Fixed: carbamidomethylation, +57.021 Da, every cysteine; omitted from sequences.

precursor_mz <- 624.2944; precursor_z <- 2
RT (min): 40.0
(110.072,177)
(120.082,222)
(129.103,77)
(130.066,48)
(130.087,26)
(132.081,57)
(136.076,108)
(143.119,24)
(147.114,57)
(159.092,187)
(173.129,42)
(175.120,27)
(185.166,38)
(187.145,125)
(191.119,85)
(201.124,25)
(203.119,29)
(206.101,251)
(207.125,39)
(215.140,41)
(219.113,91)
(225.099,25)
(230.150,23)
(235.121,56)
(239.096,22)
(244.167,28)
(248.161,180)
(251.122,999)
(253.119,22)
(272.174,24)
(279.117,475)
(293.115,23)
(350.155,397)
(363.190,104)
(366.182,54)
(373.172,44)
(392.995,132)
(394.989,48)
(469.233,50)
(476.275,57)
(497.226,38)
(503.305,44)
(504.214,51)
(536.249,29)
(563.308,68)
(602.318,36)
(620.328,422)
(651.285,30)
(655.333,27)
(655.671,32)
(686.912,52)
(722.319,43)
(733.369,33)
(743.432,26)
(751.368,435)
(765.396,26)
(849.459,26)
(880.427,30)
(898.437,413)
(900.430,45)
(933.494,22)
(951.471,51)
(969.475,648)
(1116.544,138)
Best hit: MFAFMGSLDTK - near certain
Organism: Homo sapiens
Neutral mass: 1246.574 Da
Peak identities:
(110.072,177) <?>
(120.082,222) <imm(F)>
(129.103,77) <y1-H2O>
(130.066,48) <?>
(130.087,26) <y1-NH3>
(132.081,57) <?>
(136.076,108) <?>
(143.119,24) <?>
(147.114,57) <y1>
(159.092,187) <?>
(173.129,42) <internal SL-CO>
(175.120,27) <?>
(185.166,38) <?>
(187.145,125) <?>
(191.119,85) <internal FA-CO>
(201.124,25) <internal SL>
(203.119,29) <?>
(206.101,251) <?>
(207.125,39) <?>
(215.140,41) <?>
(219.113,91) <internal FA>
(225.099,25) <?>
(230.150,23) <y2-H2O>
(235.121,56) <?>
(239.096,22) <?>
(244.167,28) <?>
(248.161,180) <y2>
(251.122,999) <a2>
(253.119,22) <?>
(272.174,24) <?>
(279.117,475) <b2>
(293.115,23) <?>
(350.155,397) <b3>
(363.190,104) <y3>
(366.182,54) <internal FAF>
(373.172,44) <internal GSLD>
(392.995,132) <?>
(394.989,48) <?>
(469.233,50) <?>
(476.275,57) <y4>
(497.226,38) <b4>
(503.305,44) <?>
(504.214,51) <?>
(536.249,29) <?>
(563.308,68) <y5>
(602.318,36) <y6-H2O>
(620.328,422) <y6>
(651.285,30) <?>
(655.333,27) <?>
(655.671,32) <?>
(686.912,52) <?>
(722.319,43) <?>
(733.369,33) <?>
(743.432,26) <?>
(751.368,435) <y7>
(765.396,26) <?>
(849.459,26) <?>
(880.427,30) <y8-H2O>
(898.437,413) <y8>
(900.430,45) <?>
(933.494,22) <?>
(951.471,51) <y9-H2O>
(969.475,648) <y9>
(1116.544,138) <y10>

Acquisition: Sample from Homo sapiens. Which fragmentation method? HCD.